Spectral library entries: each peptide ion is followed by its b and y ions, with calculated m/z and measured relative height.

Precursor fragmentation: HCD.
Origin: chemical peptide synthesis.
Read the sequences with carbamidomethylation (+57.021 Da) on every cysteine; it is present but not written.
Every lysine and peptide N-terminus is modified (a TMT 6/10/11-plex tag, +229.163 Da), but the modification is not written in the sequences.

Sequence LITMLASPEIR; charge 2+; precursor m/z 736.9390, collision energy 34
175.119	35	y_1
288.203	100	y_2
343.254	75	b_1
456.338	48	b_2
514.298	10	y_4
557.386	24	b_3
601.330	11	y_5
672.367	20	y_6
688.427	29	b_4
785.452	16	y_7
801.511	25	b_5
872.548	29	b_6
916.492	12	y_8
959.580	36	b_7
1017.540	42	y_9
1130.624	35	y_10
1185.675	23	b_9
1298.759	4	b_10

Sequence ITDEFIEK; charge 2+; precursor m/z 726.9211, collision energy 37
343.254	56	b_1
376.276	70	y_1
444.302	19	b_2
505.318	57	y_2
559.329	100	b_3
618.402	35	y_3
688.371	69	b_4
765.471	32	y_4
835.440	70	b_5
894.513	44	y_5
948.524	35	b_6
1009.540	17	y_6
1077.567	26	b_7
1110.588	51	y_7

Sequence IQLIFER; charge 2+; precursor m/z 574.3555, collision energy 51
175.119	56	y_1
304.162	6	y_2
343.254	45	b_1
451.230	6	y_3
471.313	100	b_2
564.314	4	y_4
584.397	31	b_3
677.398	3	y_5
697.481	4	b_4
805.457	2	y_6

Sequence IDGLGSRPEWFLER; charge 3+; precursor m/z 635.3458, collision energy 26
175.119	100	y_1
304.162	3	y_2
343.254	13	b_1
417.246	5	y_3
458.281	67	b_2
464.774	86	b_7^2
488.748	20	y_7^2
513.301	2	b_8^2
515.303	10	b_3
564.314	11	y_4
577.822	48	b_9^2
610.315	4	y_9^2
628.387	16	b_4
638.825	3	y_10^2
670.862	16	b_10^2
685.408	12	b_5
723.878	97	y_12^2
744.396	31	b_11^2
750.393	28	y_5
781.392	17	y_13^2
800.938	29	b_12^2
865.459	89	b_13^2
879.436	3	y_6
976.489	45	y_7

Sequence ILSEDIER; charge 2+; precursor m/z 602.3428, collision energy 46
175.119	100	y_1
304.162	12	y_2
343.254	45	b_1
417.246	52	y_3
456.338	24	b_2
532.273	12	y_4
543.370	13	b_3
661.315	3	y_5
672.413	14	b_4
748.347	6	y_6
787.440	52	b_5
861.431	10	y_7

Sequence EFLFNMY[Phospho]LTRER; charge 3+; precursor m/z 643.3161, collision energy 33
175.119	67	y_1
230.635	25	y_3^2
281.159	44	y_4^2
304.162	24	y_2
337.701	50	y_5^2
359.213	18	b_1
459.216	13	y_6^2
506.281	39	b_2
524.736	20	y_7^2
561.310	12	y_4
581.757	26	y_8^2
619.365	100	b_3
655.292	12	y_9^2
674.394	15	y_5
711.834	9	y_10^2
766.434	44	b_4
785.368	19	y_11^2
812.893	19	b_10^2
877.415	34	b_11^2
880.477	45	b_5
917.424	25	y_6
1011.517	6	b_6
1048.465	6	y_7
1254.547	5	b_7

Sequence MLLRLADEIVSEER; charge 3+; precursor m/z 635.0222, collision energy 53
175.119	100	y_1
304.162	64	y_2
361.211	76	b_1
372.244	16	b_4^2
428.786	2	b_5^2
433.204	4	y_3
464.304	4	b_6^2
474.295	75	b_2
520.236	12	y_4
521.818	64	b_7^2
586.339	24	b_8^2
587.379	24	b_3
619.305	10	y_5
642.881	2	b_9^2
732.389	7	y_6
743.480	2	b_4
861.431	7	y_7
976.458	2	y_8
1042.628	6	b_7
1047.495	3	y_9
1160.579	1	y_10
1171.671	2	b_8

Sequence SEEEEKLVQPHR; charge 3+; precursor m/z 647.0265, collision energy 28
175.119	100	y_1
409.231	28	y_3
446.245	12	b_2
537.289	12	y_4
553.853	38	y_7^2
575.287	25	b_3
595.819	22	b_6^2
618.375	50	y_8^2
636.358	19	y_5
652.361	38	b_7^2
682.896	25	y_9^2
701.895	41	b_8^2
704.330	16	b_4
747.417	22	y_10^2
749.442	6	y_6
765.924	81	b_9^2
811.939	16	y_11^2
833.373	9	b_5
882.980	88	b_11^2

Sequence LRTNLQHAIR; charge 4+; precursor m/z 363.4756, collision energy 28
175.119	19	y_1
248.653	25	y_4^2
250.181	2	b_2^2
288.203	33	y_2
357.727	31	b_4^2
364.887	21	b_7^3
369.224	4	y_6^2
388.566	4	b_8^3
414.269	21	b_5^2
426.246	2	y_7^2
478.298	100	b_6^2
496.299	21	y_4
546.827	8	b_7^2

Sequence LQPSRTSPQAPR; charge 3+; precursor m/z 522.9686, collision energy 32
406.253	33	b_5^2
471.313	67	b_2
568.320	67	y_5
612.849	100	b_9^2
648.367	100	b_10^2
756.400	33	y_7

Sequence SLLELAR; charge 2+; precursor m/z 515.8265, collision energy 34
175.119	76	y_1
246.156	6	y_2
317.202	16	b_1
359.240	40	y_3
430.286	17	b_2
488.283	4	y_4
543.370	30	b_3
601.367	8	y_5
672.413	100	b_4
714.451	12	y_6
785.497	46	b_5
856.534	30	b_6

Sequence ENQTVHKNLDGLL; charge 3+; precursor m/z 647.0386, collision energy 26
569.843	50	y_8^2
648.377	100	b_7^2

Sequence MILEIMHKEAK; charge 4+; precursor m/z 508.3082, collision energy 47
357.562	6	y_5^3
361.211	87	b_1
376.276	26	y_1
447.313	34	y_2
467.310	42	y_4^2
474.295	100	b_2
535.840	34	y_5^2
576.355	33	y_3
587.379	63	b_3
601.360	15	y_6^2
657.902	3	y_7^2
716.421	86	b_4
722.423	2	y_8^2
829.505	14	b_5
933.613	1	y_4
960.546	3	b_6

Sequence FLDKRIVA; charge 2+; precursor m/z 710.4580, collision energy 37
377.239	15	b_1
408.287	100	y_5^2
458.309	3	y_4
465.800	3	y_6^2
490.323	10	b_2
522.342	3	y_7^2
559.858	27	b_5^2
605.350	71	b_3
616.400	15	b_6^2
665.934	21	b_7^2
815.566	68	y_5
930.593	6	y_6
1043.677	6	y_7